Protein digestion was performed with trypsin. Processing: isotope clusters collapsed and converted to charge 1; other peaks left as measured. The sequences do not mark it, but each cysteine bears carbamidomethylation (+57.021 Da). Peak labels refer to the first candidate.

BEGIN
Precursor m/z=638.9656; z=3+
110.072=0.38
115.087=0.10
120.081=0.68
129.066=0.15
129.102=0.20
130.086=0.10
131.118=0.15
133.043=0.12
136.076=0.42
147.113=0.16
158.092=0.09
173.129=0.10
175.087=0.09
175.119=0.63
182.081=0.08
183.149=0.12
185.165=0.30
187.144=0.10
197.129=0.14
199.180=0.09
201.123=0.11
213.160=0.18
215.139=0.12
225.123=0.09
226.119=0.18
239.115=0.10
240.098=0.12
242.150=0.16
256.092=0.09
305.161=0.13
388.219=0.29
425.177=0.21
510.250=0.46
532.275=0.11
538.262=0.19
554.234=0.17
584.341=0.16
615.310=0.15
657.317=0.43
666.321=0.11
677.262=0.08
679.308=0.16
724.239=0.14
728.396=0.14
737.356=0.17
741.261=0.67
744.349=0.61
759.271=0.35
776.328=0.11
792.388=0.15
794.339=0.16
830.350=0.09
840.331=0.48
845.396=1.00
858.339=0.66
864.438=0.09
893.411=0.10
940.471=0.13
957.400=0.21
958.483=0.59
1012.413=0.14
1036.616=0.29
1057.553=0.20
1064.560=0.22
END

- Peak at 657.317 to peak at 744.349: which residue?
  Subtraction gives 87.032, which matches the residue mass of serine (S) (87.032).

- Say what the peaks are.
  {"immonium H": 110.07, "immonium F": 120.08, "y1-NH3": 158.09, "y1": 175.12, "int VL-CO": 185.17, "int LT-CO": 187.14, "int LT-H2O": 197.13, "int VL": 213.16, "int LT": 215.14, "b2": 239.12, "y2-NH3": 305.16, "y4": 510.25, "y5": 657.32, "b7-H2O": 741.26, "y6": 744.35, "b7": 759.27, "b8-CH4SO": 794.34, "a8": 830.35, "b8-H2O": 840.33, "y7": 845.40, "b8": 858.34, "b9-CH4SO": 893.41, "y8-H2O": 940.47, "b9": 957.40, "y8": 958.48, "y9": 1057.55}

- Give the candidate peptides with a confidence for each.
  1) HTM[Oxidation]DNGSVVLTSFGMFR (99%)

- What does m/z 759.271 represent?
  m/z 759.271 is identified as b7, representing the first 7 residues (HTMDNGS), charge 1+.

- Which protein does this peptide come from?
  5'-nucleotidase (LOC118281680, A0A9R0DKA3, Spodoptera frugiperda), residues 60 to 76; number of other genes with the same peptide: 1.

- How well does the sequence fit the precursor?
  The error is -0.7 ppm relative to the theoretical m/z of 638.9661.